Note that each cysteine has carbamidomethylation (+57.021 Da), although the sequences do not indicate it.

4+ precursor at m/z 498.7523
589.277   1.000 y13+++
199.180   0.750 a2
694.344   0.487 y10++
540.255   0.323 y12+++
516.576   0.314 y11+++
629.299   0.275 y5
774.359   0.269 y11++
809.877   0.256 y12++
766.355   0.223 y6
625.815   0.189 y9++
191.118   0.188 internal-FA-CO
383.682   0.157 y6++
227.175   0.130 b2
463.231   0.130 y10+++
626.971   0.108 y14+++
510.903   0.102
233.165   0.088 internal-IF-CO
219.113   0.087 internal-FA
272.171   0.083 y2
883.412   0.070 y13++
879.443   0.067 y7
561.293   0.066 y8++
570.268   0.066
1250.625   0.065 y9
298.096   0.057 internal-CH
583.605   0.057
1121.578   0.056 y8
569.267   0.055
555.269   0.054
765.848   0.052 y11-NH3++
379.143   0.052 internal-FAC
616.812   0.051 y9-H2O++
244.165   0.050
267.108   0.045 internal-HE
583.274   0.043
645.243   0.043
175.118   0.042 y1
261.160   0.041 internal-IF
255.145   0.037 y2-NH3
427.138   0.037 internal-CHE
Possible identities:
* LIFACHEK[+114.0429]LHENNPR (confidence 99%)
Modifications: a diglycine remnant of ubiquitin on K8 | Chemical formula: C86H134N28O25S | Mass error: +0.3 ppm | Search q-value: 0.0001 | Protein: Protein S100-A9 (S100a9, P31725) | Location: 87-101 | Organism: Mus musculus

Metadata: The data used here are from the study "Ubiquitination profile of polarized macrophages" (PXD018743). The sample was taken from Mus musculus. Conditions of this sample: material: macrophages; treatment: lipopolysaccharide; extract: K-ε-GG ubiquitin remnant peptide enrichment. Proteins were digested with trypsin. Fragmentation: HCD; instrument: Q Exactive.